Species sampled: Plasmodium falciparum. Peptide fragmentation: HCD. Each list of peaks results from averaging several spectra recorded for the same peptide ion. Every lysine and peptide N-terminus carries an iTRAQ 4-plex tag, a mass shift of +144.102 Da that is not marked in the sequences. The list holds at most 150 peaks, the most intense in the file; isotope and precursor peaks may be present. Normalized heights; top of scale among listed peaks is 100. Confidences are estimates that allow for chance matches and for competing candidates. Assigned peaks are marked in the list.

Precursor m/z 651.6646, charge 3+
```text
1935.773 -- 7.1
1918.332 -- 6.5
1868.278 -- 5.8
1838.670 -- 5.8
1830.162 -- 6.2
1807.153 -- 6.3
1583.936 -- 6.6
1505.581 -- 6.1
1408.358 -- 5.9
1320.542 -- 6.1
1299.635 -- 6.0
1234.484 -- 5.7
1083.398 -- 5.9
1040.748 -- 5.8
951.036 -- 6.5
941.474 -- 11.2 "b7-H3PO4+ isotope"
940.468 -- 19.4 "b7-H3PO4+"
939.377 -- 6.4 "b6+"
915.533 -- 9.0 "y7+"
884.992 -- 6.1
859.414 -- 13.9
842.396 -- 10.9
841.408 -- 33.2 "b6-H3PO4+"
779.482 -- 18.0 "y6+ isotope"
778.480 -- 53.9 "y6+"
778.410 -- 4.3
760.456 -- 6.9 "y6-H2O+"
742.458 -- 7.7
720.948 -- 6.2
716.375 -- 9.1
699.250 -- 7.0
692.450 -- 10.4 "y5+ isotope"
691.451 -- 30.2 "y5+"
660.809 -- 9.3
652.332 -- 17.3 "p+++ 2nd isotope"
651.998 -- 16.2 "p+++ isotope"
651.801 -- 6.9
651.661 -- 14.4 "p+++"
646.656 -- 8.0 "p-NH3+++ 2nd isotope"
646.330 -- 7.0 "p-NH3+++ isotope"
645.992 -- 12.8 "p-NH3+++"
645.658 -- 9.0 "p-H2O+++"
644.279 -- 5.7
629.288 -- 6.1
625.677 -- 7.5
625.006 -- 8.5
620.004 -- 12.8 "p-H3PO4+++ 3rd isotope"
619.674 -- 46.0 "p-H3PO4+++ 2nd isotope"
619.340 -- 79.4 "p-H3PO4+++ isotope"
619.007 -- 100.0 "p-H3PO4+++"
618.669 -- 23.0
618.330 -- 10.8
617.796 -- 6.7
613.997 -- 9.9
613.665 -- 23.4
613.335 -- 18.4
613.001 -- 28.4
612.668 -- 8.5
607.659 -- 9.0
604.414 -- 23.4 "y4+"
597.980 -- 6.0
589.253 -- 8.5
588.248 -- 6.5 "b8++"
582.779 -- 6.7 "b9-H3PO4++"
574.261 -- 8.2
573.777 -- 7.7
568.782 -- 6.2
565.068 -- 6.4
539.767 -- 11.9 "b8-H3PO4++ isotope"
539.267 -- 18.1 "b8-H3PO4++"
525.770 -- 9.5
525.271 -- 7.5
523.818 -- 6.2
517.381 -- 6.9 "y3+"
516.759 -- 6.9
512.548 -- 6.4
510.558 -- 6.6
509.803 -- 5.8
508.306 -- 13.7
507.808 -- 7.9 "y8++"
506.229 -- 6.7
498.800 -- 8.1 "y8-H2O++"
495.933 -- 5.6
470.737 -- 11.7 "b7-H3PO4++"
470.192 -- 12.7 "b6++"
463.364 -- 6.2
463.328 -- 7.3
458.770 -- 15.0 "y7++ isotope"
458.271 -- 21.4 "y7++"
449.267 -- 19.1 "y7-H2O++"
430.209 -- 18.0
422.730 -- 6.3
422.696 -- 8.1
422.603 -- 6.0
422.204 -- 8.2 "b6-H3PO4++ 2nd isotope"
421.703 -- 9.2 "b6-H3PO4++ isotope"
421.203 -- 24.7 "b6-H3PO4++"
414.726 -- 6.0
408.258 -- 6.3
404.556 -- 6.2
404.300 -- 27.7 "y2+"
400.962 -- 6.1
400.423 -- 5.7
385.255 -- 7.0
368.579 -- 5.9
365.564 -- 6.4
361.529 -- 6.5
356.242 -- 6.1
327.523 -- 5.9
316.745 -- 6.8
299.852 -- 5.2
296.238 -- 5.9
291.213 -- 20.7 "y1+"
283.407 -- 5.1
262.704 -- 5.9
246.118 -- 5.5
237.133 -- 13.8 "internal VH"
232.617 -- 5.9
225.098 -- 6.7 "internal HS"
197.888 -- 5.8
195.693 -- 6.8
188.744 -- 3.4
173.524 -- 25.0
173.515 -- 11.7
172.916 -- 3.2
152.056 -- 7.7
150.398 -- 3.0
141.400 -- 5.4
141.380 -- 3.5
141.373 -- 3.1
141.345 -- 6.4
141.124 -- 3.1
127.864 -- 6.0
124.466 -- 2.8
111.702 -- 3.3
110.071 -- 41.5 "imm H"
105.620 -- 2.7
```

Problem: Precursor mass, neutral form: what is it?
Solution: Evaluating 3 × (m/z − 1.00728) gives 1951.972 Da.

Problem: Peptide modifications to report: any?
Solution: Yes - phosphorylation on S4.

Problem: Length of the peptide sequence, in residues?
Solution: The peptide is 14 residues long.

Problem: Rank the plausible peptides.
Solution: RNNS[Phospho]QDVHSSSILK - secure, 99%

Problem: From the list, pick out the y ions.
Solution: y1, y2, y3, y4, y5, y6, y7 and y8.

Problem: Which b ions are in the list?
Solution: b6 and b8.